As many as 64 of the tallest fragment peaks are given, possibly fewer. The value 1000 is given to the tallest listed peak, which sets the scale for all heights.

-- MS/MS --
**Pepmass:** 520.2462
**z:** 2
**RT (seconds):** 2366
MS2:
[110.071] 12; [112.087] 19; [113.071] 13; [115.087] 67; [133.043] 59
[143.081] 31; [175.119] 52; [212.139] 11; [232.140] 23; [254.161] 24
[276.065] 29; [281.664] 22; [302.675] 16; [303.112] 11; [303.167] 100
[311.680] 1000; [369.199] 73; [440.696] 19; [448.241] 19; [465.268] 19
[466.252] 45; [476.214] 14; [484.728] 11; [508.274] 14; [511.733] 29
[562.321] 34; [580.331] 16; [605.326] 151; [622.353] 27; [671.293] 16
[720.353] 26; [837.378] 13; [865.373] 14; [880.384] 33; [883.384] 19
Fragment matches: 175.119 [y1]; 232.140 [y2]; 369.199 [y3]; 622.353 [y5]; 311.680 [y5^2]; 484.728 [y8^2]; 143.081 [b2]; 303.112 [b3]; 671.293 [b6]; 865.373 [b8]; 508.274 [y4-NH3]; 605.326 [y5-NH3]; 303.167 [y5-NH3^2]; 720.353 [y6-NH3]; 880.384 [y7-NH3]; 440.696 [y7-NH3^2]; 476.214 [y8-NH3^2]; 115.087 [a2]; 837.378 [a8]; 511.733 [precursor-NH3^2]; 254.161 [int(PR)]; 276.065 [int(C[Carbamidomethyl]D)]; 448.241 [int(PRHG)]; 110.071 [immonium H]; 112.087 [immonium R-NH3]; 133.043 [immonium C(cam)]
Best hit: AAC[Carbamidomethyl]DPRHGR, secure
PTMs: carbamidomethylation on C3 | Elemental formula: C40H66N18O13S | Mass error: +0.1 ppm | Intensity explained: 91% | Bonds covered: 7 of 8 | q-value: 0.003 | Precursor neutral mass: 1038.478 Da | Termini: one end was not made by the enzyme | Residues whose order the peaks leave open: P5-R6

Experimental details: The study covers Acyrthosiphon pisum and Mus musculus. Sample details: material: tissue membrane protein fraction (pooled TMT mix of six tissues); tmt channels: kidney, heart, brain, liver, brown adipose tissue, white adipose tissue (2 replicates each), tissue mixture; extract: SDC-ACE enriched de-palmitoylated peptides; method: TMTpro labelling, high pH RP fractionation, Orbitrap Exploris 480, HCD; fraction: high pH fraction 02. The protein sample was treated with trypsin for digestion. Spectra were acquired by HCD fragmentation.